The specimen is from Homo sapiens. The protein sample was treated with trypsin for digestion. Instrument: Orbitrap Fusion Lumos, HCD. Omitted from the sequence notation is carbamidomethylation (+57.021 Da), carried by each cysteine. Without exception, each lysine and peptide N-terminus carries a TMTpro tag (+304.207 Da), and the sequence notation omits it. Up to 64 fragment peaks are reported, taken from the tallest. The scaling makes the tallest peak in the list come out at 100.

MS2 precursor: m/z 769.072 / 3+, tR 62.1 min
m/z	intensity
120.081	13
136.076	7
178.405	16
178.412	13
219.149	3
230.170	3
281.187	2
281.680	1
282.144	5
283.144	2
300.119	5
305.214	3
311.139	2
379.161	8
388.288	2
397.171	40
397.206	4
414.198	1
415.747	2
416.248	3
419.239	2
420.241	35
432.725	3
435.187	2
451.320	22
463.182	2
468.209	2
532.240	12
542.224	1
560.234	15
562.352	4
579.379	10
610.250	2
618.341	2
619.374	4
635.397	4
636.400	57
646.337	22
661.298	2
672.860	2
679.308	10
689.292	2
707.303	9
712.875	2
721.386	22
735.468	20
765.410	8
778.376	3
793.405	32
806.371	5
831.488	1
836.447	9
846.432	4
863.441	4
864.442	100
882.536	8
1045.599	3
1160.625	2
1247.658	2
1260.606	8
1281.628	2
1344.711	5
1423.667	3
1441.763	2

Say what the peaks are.
451.32 y1, 579.38 y2, 636.40 y3, 735.47 y4, 882.54 y5, 1045.60 y6, 1160.63 y7, 1247.66 y8, 1344.71 y9, 672.86 y9^2, 1441.76 y10, 721.39 y10^2, 420.24 b1, 646.34 b3, 793.41 b4, 864.44 b5, 1260.61 b9, 1423.67 b10, 562.35 y2-NH3, 281.68 y2-NH3^2, 619.37 y3-NH3, 712.88 y10-NH3^2, 846.43 b5-H2O, 618.34 a3, 765.41 a4, 836.45 a5, 282.14 int PPS, 283.14 int YF-CO, 300.12 int PSD, 311.14 int YF, 397.17 int PPSD, 463.18 int PSDY, 560.23 int PPSDY, 610.25 int PSDYF, 707.30 int PPSDYF, 120.08 immonium F, 136.08 immonium Y, 305.21 intact tag

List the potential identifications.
{"DPEFAPPSDYFVGQK": "high"}

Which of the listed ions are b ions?
b1, b3, b4, b5, b9 and b10.

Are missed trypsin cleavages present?
No site was missed.